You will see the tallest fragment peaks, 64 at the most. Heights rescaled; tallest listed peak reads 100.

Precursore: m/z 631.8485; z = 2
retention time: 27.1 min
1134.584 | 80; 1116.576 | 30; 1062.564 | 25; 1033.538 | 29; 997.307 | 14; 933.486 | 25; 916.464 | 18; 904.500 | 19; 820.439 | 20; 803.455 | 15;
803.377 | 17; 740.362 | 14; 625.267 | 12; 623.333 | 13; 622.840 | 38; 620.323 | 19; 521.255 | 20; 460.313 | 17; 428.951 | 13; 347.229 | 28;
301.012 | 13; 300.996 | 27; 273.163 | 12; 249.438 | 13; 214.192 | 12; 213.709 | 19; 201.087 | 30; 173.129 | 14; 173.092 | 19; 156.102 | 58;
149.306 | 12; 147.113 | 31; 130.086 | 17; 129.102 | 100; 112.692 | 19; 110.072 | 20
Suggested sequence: KTETLDDLK[Lactyl]K - good, 90%
Intensity explained: 51%
Bond coverage: 7 of 9
Source protein: Sodium/potassium-transporting ATPase subunit alpha (LOC113210068, A0A6J1SYY3)
Observed mass: 1261.682 Da
Residues whose order the peaks leave open: L5-D7
Fragment matches:
1134.584 | 80 (y9); 1116.576 | 30 (b9); 1062.564 | 25 (?); 1033.538 | 29 (y8); 997.307 | 14 (?); 933.486 | 25 (?); 916.464 | 18 (b8); 904.500 | 19 (y7); 820.439 | 20 (?); 803.455 | 15 (y6);
803.377 | 17 (b7); 740.362 | 14 (?); 625.267 | 12 (?); 623.333 | 13 (p-17^2); 622.840 | 38 (p-18^2); 620.323 | 19 (?); 521.255 | 20 (?); 460.313 | 17 (y3); 428.951 | 13 (?); 347.229 | 28 (y2);
301.012 | 13 (?); 300.996 | 27 (?); 273.163 | 12 (?); 249.438 | 13 (?); 214.192 | 12 (?); 213.709 | 19 (?); 201.087 | 30 (?); 173.129 | 14 (?); 173.092 | 19 (?); 156.102 | 58 (?);
149.306 | 12 (?); 147.113 | 31 (y1); 130.086 | 17 (y1-17); 129.102 | 100 (y1-18); 112.692 | 19 (?); 110.072 | 20 (?)

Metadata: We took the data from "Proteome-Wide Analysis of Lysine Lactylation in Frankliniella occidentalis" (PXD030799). The sample analysed here came from Frankliniella sp. BIOUG14947-G11. Experimental condition: material: whole insect; extract: anti-lactyllysine immunoaffinity enrichment. The digestion used trypsin. The mass spectrometer used was Q Exactive HF, with HCD as the fragmentation method.